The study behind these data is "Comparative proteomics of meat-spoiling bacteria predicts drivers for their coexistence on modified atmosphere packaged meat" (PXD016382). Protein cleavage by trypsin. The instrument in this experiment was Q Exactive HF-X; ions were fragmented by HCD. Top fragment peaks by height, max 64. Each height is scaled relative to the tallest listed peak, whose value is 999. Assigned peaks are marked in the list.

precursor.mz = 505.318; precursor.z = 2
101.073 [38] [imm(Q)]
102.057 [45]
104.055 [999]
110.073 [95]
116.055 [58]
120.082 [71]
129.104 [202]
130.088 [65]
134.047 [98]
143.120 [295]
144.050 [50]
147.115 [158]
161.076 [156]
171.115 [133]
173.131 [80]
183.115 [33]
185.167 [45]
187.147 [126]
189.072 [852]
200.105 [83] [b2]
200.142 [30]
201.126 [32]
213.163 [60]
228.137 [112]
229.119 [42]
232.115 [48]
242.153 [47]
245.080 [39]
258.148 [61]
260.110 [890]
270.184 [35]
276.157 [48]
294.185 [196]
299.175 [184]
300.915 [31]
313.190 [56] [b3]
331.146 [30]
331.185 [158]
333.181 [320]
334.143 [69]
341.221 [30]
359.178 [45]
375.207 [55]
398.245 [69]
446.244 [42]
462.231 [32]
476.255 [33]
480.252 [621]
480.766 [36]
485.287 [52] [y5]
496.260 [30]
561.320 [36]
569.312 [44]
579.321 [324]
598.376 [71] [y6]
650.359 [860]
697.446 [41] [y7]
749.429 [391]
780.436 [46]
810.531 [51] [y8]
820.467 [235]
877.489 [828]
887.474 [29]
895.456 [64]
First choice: AQLVIGGVPR, probability 35%
Observed mass: 1008.621 Da